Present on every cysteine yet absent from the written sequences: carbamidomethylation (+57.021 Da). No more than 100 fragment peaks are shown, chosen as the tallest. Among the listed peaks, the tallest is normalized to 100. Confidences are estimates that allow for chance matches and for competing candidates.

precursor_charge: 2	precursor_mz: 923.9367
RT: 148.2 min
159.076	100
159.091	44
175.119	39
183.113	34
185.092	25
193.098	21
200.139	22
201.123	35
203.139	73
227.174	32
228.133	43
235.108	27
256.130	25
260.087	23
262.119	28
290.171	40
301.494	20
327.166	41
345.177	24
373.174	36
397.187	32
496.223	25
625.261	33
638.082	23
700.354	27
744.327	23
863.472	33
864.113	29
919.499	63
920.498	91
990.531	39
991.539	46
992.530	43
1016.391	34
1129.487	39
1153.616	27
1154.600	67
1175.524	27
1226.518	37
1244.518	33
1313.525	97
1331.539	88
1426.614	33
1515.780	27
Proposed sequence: GFGYAEFEDLDSLLSAL 99%
Theoretical neutral mass: 1845.8673 Da
Intensity explained: 32%
Cleavages seen: 9 of 16
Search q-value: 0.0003
Termini: one end was not made by the enzyme
Order not shown by the fragments: G1-G3, Y4-A5, F7-D9, A16-L17
Assignments:
y2	203.139
b3	262.119
y3	290.171
b5	496.223
b6	625.261
b9	1016.391
b10	1129.487
b11-18	1226.518
b11	1244.518
b12-18	1313.525
b12	1331.539
b13-18	1426.614

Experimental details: The sample was obtained from Cricetulus griseus. The sample: strain: CHO-K1 (monoclonal antibody producing); material: cells; medium: SFM-II; treatment: 37 °C (no shift). Peptides were produced with trypsin as the protease. Fragmentation was carried out by HCD, with Orbitrap Eclipse as the instrument.